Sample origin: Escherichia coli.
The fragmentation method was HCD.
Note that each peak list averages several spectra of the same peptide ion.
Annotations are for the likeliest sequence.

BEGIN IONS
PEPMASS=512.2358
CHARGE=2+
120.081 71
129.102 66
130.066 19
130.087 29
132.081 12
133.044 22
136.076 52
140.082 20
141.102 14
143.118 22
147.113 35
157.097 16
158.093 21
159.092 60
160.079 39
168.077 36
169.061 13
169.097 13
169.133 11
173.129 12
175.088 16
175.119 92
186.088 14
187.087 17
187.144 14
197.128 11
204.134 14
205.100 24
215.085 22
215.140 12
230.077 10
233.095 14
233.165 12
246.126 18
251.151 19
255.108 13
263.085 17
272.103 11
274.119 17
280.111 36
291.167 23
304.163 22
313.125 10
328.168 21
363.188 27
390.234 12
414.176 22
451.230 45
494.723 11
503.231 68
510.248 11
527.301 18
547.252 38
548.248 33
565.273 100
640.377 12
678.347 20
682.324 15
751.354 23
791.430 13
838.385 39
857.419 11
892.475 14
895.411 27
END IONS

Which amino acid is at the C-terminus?
Arginine [R].

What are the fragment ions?
175.12 [y1 +R] | 304.16 [y2 +E] | 451.23 [y3 +F] | 565.27 [y4 +N] | 751.35 [y5 +W] | 838.39 [y6 +S] | 895.41 [y7 +G] | 186.09 [b2 +QG] | 548.25 [y4-NH3] | 168.08 [b2-H2O] | 169.06 [b2-NH3] | 255.11 [b3-H2O] | 158.09 [a2] | 503.23 [p-H2O 2+] | 246.13 [internal-SW-CO] | 274.12 [internal-SW] | 120.08 [Imm-F] | 159.09 [Imm-W]

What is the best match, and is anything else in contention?
1) QGSWNFER, almost certain